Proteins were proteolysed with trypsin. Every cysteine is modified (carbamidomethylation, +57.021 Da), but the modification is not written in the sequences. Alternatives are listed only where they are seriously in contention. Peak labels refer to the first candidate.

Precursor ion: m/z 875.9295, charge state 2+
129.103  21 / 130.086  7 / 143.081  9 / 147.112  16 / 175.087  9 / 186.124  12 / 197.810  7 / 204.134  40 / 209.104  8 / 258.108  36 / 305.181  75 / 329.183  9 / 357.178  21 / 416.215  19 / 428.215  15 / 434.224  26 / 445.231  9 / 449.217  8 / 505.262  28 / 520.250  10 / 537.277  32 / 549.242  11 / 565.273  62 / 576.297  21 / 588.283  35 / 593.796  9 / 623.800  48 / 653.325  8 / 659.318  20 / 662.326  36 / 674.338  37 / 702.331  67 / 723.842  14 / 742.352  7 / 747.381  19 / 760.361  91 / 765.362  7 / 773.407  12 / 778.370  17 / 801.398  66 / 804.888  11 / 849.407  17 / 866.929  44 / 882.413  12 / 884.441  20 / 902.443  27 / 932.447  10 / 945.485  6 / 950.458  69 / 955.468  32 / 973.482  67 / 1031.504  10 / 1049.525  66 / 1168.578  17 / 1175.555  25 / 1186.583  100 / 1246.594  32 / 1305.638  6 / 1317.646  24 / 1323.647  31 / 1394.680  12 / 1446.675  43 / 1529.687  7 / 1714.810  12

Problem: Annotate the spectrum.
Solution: 147.112 y1 | 204.134 y2 | 305.181 y3 | 434.224 y4 | 505.262 y5 | 576.297 y6 | 778.370 y7 | 849.407 y8 | 950.458 y9 | 1049.525 y10 | 1186.583 y11 | 593.796 y11(2+) | 1323.647 y12 | 662.326 y12(2+) | 1394.680 y13 | 747.381 y14(2+) | 804.888 y15(2+) | 143.081 b2 | 258.108 b3 | 357.178 b4 | 428.215 b5 | 565.273 b6 | 702.331 b7 | 801.398 b8 | 902.443 b9 | 973.482 b10 | 1175.555 b11 | 588.283 b11(2+) | 1246.594 b12 | 623.800 b12(2+) | 1317.646 b13 | 659.318 b13(2+) | 1446.675 b14 | 723.842 b14(2+) | 129.103 y1-H2O | 130.086 y1-NH3 | 186.124 y2-H2O | 416.215 y4-H2O | 760.361 y7-H2O | 932.447 y9-H2O | 1031.504 y10-H2O | 1168.578 y11-H2O | 1305.638 y12-H2O | 653.325 y12-H2O(2+) | 884.441 b9-H2O | 955.468 b10-H2O | 765.362 b15-H2O(2+) | 329.183 a4 | 537.277 a6 | 674.338 a7 | 773.407 a8 | 945.485 a10 | 866.929 prec-H2O(2+) | 209.104 internal AH | 445.231 internal VAHH

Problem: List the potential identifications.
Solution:
  AADVAHHVTAW(ox)AAETGK (highly likely)

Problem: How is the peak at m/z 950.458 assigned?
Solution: The ion y9 accounts for m/z 950.458: the last 9 residues (TAWAAETGK), charge 1+.

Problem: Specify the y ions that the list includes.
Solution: y1, y2, y3, y4, y5, y6, y7, y8, y9, y10, y11, y12, y13, y14 and y15.